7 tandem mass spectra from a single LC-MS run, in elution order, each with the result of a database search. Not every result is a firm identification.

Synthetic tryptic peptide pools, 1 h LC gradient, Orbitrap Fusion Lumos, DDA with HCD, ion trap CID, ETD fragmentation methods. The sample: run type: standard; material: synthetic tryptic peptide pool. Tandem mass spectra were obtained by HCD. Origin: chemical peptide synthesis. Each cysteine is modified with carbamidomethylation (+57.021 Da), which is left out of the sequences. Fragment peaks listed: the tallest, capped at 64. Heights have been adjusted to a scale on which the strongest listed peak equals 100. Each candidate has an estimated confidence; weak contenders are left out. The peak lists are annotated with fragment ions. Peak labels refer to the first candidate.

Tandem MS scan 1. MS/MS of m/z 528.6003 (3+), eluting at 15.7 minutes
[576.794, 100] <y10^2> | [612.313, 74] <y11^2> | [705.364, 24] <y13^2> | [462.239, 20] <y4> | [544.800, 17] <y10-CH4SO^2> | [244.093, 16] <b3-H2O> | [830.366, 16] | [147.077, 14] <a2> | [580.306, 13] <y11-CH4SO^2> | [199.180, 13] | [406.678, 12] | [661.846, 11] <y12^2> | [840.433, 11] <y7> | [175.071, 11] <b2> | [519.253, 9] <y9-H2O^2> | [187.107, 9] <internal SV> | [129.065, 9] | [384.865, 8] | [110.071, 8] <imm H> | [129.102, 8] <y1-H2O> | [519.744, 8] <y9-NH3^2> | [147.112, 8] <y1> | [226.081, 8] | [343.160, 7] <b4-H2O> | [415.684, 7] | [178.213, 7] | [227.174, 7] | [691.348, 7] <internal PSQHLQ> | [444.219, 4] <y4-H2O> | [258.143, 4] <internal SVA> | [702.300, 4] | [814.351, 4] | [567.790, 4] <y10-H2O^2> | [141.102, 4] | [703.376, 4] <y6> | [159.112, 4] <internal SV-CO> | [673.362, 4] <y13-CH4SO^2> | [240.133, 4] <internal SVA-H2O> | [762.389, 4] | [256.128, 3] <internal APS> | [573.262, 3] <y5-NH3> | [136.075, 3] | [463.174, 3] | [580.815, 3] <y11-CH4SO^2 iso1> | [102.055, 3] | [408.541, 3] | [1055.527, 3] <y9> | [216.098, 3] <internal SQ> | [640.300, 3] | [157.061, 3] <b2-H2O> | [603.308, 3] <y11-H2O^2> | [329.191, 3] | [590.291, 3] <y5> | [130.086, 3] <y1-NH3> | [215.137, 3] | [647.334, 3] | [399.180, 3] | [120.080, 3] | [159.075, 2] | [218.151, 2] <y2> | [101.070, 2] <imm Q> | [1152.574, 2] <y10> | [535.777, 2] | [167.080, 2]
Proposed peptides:
1) SSSVAPSQHLQPM(ox)AK (confidence 99%)
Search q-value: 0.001

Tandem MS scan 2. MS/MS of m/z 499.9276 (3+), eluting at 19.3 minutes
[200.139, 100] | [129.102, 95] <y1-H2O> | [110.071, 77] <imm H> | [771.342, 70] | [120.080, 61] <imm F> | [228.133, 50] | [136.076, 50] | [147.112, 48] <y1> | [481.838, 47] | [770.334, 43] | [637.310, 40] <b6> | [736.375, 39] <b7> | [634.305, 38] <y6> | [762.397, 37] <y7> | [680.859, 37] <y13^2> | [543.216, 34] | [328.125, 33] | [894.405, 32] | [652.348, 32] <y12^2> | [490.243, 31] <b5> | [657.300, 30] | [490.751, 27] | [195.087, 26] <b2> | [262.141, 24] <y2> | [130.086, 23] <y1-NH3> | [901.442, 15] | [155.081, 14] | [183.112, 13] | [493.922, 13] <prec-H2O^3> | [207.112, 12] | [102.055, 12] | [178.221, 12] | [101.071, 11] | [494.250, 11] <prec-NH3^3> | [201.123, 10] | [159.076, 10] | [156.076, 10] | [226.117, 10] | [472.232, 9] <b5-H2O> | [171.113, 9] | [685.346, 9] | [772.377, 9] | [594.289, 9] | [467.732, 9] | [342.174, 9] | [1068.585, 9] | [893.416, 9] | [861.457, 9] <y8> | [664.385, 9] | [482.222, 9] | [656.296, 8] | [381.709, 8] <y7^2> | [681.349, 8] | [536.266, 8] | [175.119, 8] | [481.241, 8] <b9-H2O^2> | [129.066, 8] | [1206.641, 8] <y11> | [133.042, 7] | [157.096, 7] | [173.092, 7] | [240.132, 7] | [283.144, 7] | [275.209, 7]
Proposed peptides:
1) HGPPTFVKDSAVDK (confidence 99%)
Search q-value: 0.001

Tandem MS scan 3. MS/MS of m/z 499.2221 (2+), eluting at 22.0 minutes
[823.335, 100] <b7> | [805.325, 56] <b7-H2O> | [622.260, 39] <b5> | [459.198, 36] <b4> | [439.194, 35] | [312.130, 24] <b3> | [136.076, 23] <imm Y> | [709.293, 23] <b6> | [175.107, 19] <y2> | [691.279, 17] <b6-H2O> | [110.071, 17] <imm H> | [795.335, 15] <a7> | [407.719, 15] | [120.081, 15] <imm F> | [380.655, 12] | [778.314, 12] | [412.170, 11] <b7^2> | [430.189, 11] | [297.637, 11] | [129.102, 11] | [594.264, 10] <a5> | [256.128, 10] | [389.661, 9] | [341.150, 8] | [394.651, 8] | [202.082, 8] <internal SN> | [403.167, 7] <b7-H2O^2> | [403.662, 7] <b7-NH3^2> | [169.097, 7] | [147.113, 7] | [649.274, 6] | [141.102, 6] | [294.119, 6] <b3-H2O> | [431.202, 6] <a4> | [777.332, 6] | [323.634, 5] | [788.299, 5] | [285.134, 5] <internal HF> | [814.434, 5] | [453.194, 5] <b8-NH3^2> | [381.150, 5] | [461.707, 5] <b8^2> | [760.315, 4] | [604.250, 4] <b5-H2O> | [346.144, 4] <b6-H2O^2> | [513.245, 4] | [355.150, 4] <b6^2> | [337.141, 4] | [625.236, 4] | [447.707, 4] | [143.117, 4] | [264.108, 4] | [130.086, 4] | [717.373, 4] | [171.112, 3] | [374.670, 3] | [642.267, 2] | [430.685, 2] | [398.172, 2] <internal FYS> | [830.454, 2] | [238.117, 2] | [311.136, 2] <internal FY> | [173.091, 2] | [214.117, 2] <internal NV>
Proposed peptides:
1) SSHFYSNVG (confidence 99%)
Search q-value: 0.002

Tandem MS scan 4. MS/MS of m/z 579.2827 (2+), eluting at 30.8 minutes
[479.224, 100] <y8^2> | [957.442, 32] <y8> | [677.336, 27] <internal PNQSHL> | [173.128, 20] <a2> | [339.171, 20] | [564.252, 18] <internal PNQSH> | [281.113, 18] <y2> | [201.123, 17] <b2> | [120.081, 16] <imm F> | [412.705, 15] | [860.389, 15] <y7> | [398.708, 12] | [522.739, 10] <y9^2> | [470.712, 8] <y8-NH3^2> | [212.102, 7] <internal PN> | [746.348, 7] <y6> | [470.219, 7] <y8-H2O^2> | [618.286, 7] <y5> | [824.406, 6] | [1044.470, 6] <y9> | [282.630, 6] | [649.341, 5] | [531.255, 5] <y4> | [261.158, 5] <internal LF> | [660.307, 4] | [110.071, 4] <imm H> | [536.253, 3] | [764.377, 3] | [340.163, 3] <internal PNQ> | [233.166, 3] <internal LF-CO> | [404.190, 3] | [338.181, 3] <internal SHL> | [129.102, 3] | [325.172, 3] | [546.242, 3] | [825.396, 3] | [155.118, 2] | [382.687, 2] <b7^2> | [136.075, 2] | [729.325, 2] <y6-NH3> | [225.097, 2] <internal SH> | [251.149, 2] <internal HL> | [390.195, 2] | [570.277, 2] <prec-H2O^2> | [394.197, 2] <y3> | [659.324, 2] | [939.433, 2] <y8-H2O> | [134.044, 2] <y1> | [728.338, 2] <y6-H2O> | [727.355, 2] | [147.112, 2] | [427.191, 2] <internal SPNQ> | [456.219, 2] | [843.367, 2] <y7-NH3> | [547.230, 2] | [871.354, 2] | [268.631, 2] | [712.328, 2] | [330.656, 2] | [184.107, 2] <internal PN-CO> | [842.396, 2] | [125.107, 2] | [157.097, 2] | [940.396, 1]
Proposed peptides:
1) LSPNQSHLFD (confidence 99%)
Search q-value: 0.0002

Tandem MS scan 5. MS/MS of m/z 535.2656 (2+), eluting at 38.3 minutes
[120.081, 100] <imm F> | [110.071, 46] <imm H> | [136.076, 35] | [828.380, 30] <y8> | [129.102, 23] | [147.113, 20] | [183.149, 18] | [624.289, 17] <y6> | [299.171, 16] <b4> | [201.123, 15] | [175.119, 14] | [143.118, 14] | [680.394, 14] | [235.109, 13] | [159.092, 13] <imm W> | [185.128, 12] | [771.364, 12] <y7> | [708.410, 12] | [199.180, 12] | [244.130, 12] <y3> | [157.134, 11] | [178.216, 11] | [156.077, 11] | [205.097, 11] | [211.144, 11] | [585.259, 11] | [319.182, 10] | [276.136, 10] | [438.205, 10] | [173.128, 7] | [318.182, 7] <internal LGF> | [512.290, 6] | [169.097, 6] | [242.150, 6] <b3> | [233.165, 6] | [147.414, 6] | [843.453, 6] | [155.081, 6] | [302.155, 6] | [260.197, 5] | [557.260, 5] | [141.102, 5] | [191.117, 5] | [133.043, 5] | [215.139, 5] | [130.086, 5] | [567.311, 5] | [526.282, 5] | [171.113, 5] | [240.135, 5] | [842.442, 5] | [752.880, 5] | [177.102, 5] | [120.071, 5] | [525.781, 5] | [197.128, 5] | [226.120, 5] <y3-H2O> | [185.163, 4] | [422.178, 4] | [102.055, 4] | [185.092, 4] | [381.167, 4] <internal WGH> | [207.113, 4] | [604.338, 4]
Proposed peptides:
1) AGLGFWGHPAG (confidence 99%)
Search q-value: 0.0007

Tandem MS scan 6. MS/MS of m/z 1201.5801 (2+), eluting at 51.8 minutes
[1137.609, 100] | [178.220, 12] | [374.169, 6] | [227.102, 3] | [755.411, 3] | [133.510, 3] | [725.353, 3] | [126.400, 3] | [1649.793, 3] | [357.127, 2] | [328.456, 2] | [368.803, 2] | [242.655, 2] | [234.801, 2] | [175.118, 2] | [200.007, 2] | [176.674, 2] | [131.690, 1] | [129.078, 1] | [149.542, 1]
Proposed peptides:
1) KTISYAECLAQMYFFLVFGN (confidence 40%)

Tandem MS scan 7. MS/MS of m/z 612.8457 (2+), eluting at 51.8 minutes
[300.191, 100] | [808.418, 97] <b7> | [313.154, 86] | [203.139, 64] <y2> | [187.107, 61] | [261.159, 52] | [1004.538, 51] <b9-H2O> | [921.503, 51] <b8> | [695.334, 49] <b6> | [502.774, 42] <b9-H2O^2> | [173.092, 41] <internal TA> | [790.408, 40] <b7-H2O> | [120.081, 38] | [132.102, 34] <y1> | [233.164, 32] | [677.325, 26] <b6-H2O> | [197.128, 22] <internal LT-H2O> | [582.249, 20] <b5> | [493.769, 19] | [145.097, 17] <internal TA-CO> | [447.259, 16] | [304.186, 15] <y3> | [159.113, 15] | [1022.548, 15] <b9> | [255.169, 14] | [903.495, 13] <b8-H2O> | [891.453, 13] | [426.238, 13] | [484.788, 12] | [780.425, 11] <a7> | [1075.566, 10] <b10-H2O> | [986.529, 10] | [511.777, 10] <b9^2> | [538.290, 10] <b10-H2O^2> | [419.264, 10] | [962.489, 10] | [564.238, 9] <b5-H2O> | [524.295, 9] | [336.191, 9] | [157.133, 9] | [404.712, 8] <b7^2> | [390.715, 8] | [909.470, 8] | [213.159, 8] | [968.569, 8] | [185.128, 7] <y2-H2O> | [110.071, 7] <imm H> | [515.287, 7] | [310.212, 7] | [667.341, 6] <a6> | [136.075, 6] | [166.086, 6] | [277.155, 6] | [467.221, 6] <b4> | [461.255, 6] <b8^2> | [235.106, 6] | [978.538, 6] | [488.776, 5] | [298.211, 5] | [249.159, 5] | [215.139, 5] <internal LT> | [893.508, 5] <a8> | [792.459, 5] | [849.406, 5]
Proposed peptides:
1) ETVHDLLLTAL (confidence 99%)
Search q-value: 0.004